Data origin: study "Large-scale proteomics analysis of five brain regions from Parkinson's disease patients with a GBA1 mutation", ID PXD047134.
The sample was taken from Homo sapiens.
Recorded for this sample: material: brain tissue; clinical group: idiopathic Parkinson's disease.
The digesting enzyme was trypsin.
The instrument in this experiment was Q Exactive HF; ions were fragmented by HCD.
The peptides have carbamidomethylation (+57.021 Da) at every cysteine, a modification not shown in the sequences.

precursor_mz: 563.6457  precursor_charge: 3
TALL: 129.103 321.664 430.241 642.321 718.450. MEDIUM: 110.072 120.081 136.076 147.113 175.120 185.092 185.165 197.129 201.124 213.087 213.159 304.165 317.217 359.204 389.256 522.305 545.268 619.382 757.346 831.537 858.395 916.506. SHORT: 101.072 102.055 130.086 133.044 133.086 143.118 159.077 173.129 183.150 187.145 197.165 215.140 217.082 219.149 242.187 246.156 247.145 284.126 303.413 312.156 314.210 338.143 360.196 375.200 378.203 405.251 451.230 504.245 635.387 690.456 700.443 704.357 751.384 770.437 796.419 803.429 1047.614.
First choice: KLYTLVLTDPDAPSR 99%
Modifications: none | Molecular formula: C76H125N19O24 | Backbone bonds with an ion: 11 of 14 | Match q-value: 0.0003 | Stretches of unproven order: K1-L2, T4-L5, P13-S14
Fragment ions:
| m/z | ion |
|---|---|
| 175.120 | y1 |
| 359.204 | y3 |
| 430.241 | y4 |
| 545.268 | y5 |
| 642.321 | y6 |
| 321.664 | y6 2+ |
| 757.346 | y7 |
| 858.395 | y8 |
| 242.187 | b2 |
| 405.251 | b3 |
| 619.382 | b5 |
| 718.450 | b6 |
| 831.537 | b7 |
| 1047.614 | b9 |
| 700.443 | b6-H2O |
| 690.456 | a6 |
| 185.092 | int. PS |
| 185.165 | int. LV-CO |
| 187.145 | int. TL-CO |
| 197.129 | int. TL-H2O |
| 213.087 | int. DP |
| 213.159 | int. LV |
| 215.140 | int. TL |
| 217.082 | int. TD |
| 284.126 | int. PDA |
| 314.210 | int. TLV |
| 378.203 | int. LYT |
| 136.076 | imm(Y) |